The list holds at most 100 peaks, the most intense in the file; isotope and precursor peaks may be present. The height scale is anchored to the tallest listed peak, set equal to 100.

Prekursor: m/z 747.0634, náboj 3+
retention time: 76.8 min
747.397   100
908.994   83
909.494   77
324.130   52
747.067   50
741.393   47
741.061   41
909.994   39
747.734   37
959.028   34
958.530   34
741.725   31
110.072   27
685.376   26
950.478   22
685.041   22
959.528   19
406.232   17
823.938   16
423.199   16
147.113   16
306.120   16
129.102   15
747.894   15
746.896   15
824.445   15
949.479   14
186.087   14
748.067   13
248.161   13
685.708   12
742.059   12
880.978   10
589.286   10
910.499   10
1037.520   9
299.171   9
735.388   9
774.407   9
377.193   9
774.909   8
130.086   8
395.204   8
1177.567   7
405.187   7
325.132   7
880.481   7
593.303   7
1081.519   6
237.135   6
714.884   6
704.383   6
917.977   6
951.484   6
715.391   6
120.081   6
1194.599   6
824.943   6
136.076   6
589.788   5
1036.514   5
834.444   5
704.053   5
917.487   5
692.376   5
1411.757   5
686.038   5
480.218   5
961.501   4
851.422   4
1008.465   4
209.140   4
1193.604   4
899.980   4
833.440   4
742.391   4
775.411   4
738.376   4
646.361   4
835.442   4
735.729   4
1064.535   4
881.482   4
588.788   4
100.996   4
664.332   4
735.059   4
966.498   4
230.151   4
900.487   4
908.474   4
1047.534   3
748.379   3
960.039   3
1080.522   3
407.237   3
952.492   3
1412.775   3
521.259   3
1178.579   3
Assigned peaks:
- Imm-H, 110.072
- y1-H2O, 129.102
- y1-NH3, 130.086
- y1, 147.113
- int(HV-CO), 209.140
- y2-H2O, 230.151
- int(HV), 237.135
- y2, 248.161
- b3-H2O, 306.120
- b3, 324.130
- b3 isotope, 325.132
- a4, 395.204
- b4-H2O, 405.187
- y4, 406.232
- y4 isotope, 407.237
- b4, 423.199
- b5, 480.218
- y5, 521.259
- b6, 593.303
- y20+++, 685.041
- y20+++ isotope, 685.376
- y20+++ 2nd isotope, 685.708
- y20+++ 3rd isotope, 686.038
- b7, 692.376
- y21+++, 704.053
- y21+++ isotope, 704.383
- b14-NH3++, 714.884
- b14-NH3++ isotope, 715.391
- precursor-H2O+++, 741.061
- precursor-H2O+++ isotope, 741.393
- precursor-H2O+++ 2nd isotope, 741.725
- precursor-H2O+++ 3rd isotope, 742.059
- precursor+++, 747.067
- precursor+++ isotope, 747.397
- precursor+++ 2nd isotope, 747.734
- precursor+++ 3rd isotope, 748.067
- y15++, 774.407
- y15++ isotope, 774.909
- y15++ 2nd isotope, 775.411
- y16++, 823.938
- y16++ isotope, 824.445
- y16++ 2nd isotope, 824.943
- y9, 851.422
- y17++, 880.481
- y17++ isotope, 880.978
- y17++ 2nd isotope, 881.482
- y18-H2O++, 899.980
- y18-H2O++ isotope, 900.487
- b18-H2O++, 908.474
- y18++, 908.994
- y18++ isotope, 909.494
- y18++ 2nd isotope, 909.994
- y18++ 3rd isotope, 910.499
- b18++, 917.487
- b9, 949.479
- y19++, 958.530
- y19++ isotope, 959.028
- y19++ 2nd isotope, 959.528
- y19++ 3rd isotope, 960.039
- y11, 1064.535
Possible sequences:
#1 EGHVGLVQELLGRGSSVDSATK | 0.99
Modified residues: none
Chemical formula: C94H159N29O34
Precursor error: +3.5 ppm
Explained intensity: 81%
Protein's organism: Mus musculus
Observed mass: 2238.168 Da
Order taken from the database: Q8-E9, G12-R13, G14-V17, S19-A20

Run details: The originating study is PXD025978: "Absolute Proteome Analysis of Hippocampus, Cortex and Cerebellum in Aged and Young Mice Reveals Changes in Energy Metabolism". Taxon: Mus musculus. Conditions of this sample: strain: C57BL/10J; extract: SDS lysate, MED FASP LysC and trypsin digest. The proteins were cleaved with trypsin. Data were collected with HCD fragmentation on Q Exactive HF.